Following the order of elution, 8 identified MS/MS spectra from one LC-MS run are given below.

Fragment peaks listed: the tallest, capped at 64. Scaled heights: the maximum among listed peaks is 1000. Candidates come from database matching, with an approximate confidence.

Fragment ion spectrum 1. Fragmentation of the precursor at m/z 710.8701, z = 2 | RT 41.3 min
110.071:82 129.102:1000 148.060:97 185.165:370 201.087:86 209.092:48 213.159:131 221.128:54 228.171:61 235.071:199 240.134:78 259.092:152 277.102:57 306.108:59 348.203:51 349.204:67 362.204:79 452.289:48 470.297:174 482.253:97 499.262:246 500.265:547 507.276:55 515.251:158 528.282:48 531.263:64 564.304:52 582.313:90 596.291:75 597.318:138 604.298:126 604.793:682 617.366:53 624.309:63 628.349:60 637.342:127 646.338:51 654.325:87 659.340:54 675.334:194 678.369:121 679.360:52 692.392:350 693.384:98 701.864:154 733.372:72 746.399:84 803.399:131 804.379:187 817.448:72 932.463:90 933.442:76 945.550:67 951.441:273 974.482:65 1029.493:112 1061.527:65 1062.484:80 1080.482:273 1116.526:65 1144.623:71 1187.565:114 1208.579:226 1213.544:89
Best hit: LVKEFEAKQAEE
ID confidence: secure, 99%
Also possible: n/a
Bond coverage: 10 of 11
Fragment assignments:
m/z 148.060: y1
m/z 185.165: a2
m/z 201.087: int(EA)
m/z 213.159: b2
m/z 228.171: int(VK)
m/z 259.092: y2-H2O
m/z 277.102: y2
m/z 452.289: b4-H2O
m/z 470.297: b4
m/z 564.304: b10-NH3++
m/z 604.298: y5
m/z 604.793: y10++
m/z 617.366: b5
m/z 637.342: b11++
m/z 654.325: y11++
m/z 675.334: y6
m/z 701.864: p-H2O++
m/z 746.399: b6
m/z 804.379: y7
m/z 817.448: b7
m/z 933.442: y8-H2O
m/z 945.550: b8
m/z 951.441: y8
m/z 1062.484: y9-H2O
m/z 1080.482: y9
m/z 1144.623: b10
m/z 1208.579: y10

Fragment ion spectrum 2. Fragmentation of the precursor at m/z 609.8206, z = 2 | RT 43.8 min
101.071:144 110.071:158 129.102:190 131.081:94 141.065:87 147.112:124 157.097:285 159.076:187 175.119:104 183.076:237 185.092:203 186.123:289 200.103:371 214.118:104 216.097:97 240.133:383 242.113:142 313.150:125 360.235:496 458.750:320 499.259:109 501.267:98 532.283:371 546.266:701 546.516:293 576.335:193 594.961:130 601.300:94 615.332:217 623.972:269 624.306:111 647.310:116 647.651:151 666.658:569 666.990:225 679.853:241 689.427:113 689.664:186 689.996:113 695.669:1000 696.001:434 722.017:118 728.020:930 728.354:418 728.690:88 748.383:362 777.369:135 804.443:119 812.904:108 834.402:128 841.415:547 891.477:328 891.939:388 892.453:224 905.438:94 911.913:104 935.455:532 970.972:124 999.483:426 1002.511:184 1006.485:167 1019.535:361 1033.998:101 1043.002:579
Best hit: AQQSDLGSTLAK
ID confidence: probable, 90%
Also possible: n/a
Bond coverage: 5 of 11
Protein match: TonB-dependent receptor (DWX27_11325, A0AAQ0LNQ0)
Protein's organism: Bacteroides intestinalis
Fragment assignments:
m/z 101.071: Imm-Q
m/z 129.102: y1-H2O
m/z 147.112: y1
m/z 183.076: b2-NH3
m/z 200.103: b2
m/z 501.267: y10-H2O++
m/z 576.335: y6
m/z 601.300: p-NH3++
m/z 804.443: y8
m/z 891.477: y9
m/z 1002.511: y10-NH3
m/z 1019.535: y10

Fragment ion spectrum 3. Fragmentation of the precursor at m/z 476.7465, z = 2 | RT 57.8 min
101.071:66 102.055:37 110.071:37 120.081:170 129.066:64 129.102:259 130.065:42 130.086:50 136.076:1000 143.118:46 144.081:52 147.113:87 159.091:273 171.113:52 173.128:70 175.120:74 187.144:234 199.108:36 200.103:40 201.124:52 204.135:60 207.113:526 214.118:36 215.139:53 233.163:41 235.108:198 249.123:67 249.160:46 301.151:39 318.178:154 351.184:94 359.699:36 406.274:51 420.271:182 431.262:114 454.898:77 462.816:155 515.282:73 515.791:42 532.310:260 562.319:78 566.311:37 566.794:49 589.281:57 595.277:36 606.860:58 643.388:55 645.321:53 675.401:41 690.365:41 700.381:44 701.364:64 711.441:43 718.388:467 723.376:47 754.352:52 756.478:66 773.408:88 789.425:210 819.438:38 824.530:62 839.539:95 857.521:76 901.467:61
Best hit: YAWTLNGK
ID confidence: secure, 99%
Also possible: n/a
Bond coverage: 7 of 7
Fragment assignments:
m/z 129.102: y1-H2O
m/z 130.086: y1-NH3
m/z 136.076: Imm-Y
m/z 147.113: y1
m/z 159.091: Imm-W
m/z 187.144: int(TL-CO)
m/z 204.135: y2
m/z 207.113: a2
m/z 215.139: int(TL)
m/z 235.108: b2
m/z 301.151: y3-NH3
m/z 318.178: y3
m/z 351.184: y6-NH3++
m/z 359.699: y6++
m/z 431.262: y4
m/z 515.282: y5-NH3
m/z 532.310: y5
m/z 700.381: y6-H2O
m/z 701.364: y6-NH3
m/z 718.388: y6
m/z 789.425: y7

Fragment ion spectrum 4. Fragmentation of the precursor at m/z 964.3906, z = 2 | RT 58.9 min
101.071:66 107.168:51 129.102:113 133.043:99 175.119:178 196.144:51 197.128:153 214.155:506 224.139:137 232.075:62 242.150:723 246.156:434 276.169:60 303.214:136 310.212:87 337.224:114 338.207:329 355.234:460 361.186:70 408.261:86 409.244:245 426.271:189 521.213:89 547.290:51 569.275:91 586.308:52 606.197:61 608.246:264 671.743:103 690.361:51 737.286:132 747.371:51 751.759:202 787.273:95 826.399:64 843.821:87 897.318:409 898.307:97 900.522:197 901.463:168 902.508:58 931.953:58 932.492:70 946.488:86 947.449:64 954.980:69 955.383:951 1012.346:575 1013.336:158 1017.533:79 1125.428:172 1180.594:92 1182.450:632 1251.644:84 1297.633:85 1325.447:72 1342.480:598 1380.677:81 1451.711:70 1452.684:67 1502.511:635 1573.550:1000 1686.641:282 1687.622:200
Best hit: QLIAC[Carbamidomethyl]C[Carbamidomethyl]GLDC[Carbamidomethyl]ESC[Carbamidomethyl]DAR
ID confidence: secure, 99%
Also possible: n/a
Bond coverage: 14 of 15
Fragment assignments:
m/z 101.071: a1
m/z 133.043: Imm-C(cam)
m/z 175.119: y1
m/z 214.155: a2
m/z 224.139: b2-H2O
m/z 232.075: int(AC[Carbamidomethyl])
m/z 242.150: b2
m/z 246.156: y2
m/z 337.224: b3-H2O
m/z 338.207: b3-NH3
m/z 355.234: b3
m/z 361.186: y3
m/z 408.261: b4-H2O
m/z 409.244: b4-NH3
m/z 426.271: b4
m/z 521.213: y4
m/z 569.275: b5-NH3
m/z 608.246: y5
m/z 671.743: y11++
m/z 737.286: y6
m/z 751.759: y12++
m/z 787.273: y13++
m/z 843.821: y14++
m/z 897.318: y7
m/z 955.383: p-H2O++
m/z 1012.346: y8
m/z 1125.428: y9
m/z 1182.450: y10
m/z 1325.447: y11-NH3
m/z 1342.480: y11
m/z 1502.511: y12
m/z 1573.550: y13
m/z 1686.641: y14

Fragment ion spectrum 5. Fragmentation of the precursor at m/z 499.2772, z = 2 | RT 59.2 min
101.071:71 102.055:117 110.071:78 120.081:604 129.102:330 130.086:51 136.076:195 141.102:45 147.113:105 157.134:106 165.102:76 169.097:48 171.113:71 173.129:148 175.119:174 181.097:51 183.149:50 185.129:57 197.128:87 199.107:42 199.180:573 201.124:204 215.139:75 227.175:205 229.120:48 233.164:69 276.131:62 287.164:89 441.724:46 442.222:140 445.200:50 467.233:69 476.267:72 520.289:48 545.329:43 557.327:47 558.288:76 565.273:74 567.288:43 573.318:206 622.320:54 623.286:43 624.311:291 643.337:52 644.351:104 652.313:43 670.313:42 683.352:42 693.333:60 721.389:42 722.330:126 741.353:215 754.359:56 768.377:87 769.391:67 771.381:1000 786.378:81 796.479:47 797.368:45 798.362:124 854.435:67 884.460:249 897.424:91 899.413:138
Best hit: ILFGQTYR
ID confidence: secure, 99%
Also possible: n/a
Bond coverage: 5 of 7
Fragment assignments:
m/z 101.071: Imm-Q
m/z 120.081: Imm-F
m/z 136.076: Imm-Y
m/z 175.119: y1
m/z 199.180: a2
m/z 227.175: b2
m/z 567.288: y4
m/z 624.311: y5
m/z 754.359: y6-NH3
m/z 771.381: y6
m/z 884.460: y7
Probably mixed in: VRPDDSAIAPMIGR (3+, m/z 499.93): y4 476.267, y5 573.318, y6 644.351, b6 670.313, b7 741.353, b8 854.435

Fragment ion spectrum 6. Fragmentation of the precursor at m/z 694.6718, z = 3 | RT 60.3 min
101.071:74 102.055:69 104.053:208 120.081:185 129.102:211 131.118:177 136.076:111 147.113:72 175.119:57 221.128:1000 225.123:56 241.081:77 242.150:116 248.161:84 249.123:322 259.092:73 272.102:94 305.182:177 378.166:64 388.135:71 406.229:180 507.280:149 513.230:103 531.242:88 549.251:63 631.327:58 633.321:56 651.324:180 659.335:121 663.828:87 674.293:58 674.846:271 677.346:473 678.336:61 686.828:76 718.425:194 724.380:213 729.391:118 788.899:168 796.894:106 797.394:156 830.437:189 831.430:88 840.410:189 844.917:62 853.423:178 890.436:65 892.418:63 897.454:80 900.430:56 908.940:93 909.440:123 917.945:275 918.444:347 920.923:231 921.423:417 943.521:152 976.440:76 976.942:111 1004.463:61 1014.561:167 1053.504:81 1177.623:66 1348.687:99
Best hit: LQGEDTQEKYNMDLIER
ID confidence: probable, 90%
Also possible: n/a
Bond coverage: 5 of 16
Fragment assignments:
m/z 101.071: Imm-Q
m/z 102.055: Imm-E
m/z 104.053: Imm-M
m/z 136.076: Imm-Y
m/z 175.119: y1
m/z 225.123: b2-NH3
m/z 242.150: b2
m/z 890.436: y7
m/z 892.418: y14++
m/z 920.923: y15++
m/z 921.423: y15++ iso1
m/z 976.440: y16-NH3++
m/z 976.942: y16-NH3++ iso1
m/z 1053.504: y8
Probably mixed in: TFEEEVGNYALTGKENGPK (3+, m/z 695.00): y1 147.113, b2 249.123, b3 378.166, y7 729.391, y8 830.437, y9 943.521, y10 1014.561, y11 1177.623, y13 1348.687

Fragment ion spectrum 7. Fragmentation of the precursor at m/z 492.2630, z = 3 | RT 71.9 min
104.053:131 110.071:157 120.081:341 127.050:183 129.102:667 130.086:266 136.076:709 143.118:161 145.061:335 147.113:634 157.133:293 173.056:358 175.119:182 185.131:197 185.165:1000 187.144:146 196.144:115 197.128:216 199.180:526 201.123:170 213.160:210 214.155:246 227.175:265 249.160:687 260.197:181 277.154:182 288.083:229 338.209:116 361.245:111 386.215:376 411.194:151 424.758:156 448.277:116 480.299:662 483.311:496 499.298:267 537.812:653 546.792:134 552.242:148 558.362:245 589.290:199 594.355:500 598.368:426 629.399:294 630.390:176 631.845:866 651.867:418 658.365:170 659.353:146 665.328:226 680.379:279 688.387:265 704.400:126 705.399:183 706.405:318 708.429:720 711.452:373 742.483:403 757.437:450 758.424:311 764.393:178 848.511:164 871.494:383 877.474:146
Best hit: DGDIDTRDILTIK
ID confidence: secure, 99%
Also possible: n/a
Bond coverage: 8 of 12
Fragment assignments:
m/z 129.102: y1-H2O
m/z 130.086: y1-NH3
m/z 145.061: a2
m/z 147.113: y1
m/z 173.056: b2
m/z 260.197: y2
m/z 288.083: b3
m/z 361.245: y3
m/z 480.299: y8++
m/z 537.812: y9++
m/z 594.355: y10++
m/z 651.867: y11++
m/z 680.379: y12++
Probably mixed in: VIGIDEHLVIPNR (3+, m/z 492.28): y1 175.119, b2 213.160, y3 386.215, y4 499.298, y5 598.368, y6 711.452, b7 764.393, y7 848.511, b8 877.474

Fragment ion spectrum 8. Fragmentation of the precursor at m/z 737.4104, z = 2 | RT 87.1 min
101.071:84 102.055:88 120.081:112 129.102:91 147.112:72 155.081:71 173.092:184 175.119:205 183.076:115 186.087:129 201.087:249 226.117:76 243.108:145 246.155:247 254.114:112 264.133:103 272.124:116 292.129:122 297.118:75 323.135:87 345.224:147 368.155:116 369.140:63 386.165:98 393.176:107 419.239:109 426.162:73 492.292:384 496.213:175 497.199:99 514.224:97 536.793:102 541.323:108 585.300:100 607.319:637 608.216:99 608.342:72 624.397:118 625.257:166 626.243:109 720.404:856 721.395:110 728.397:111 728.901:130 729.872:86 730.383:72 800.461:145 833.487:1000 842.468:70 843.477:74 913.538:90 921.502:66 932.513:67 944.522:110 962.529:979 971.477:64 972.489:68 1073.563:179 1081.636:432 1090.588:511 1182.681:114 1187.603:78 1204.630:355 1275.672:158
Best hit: QYTPALADLNIVR
ID confidence: probable, 90%
Also possible: n/a
Bond coverage: 5 of 12
Fragment assignments:
m/z 101.071: a1
m/z 175.119: y1
m/z 264.133: a2
m/z 292.129: b2
m/z 393.176: b3
m/z 541.323: y10++
m/z 728.397: p-H2O++
m/z 728.901: p-H2O++ iso1
m/z 800.461: y7
m/z 913.538: y8
m/z 1081.636: y10
m/z 1182.681: y11
Probably mixed in: EAANQELLDFVAR (2+, m/z 738.37): b2 201.087, y2 246.155, b3 272.124, y3 345.224, b4 386.165, y4 492.292, b5 514.224, y5 607.319, y6 720.404, y7 833.487, y8 962.529, y9 1090.588, y10 1204.630, y11 1275.672

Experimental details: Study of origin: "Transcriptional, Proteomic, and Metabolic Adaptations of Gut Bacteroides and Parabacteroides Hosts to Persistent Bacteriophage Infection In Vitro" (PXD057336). The protein sample was treated with trypsin for digestion. Data were collected with HCD fragmentation on Orbitrap Exploris 480.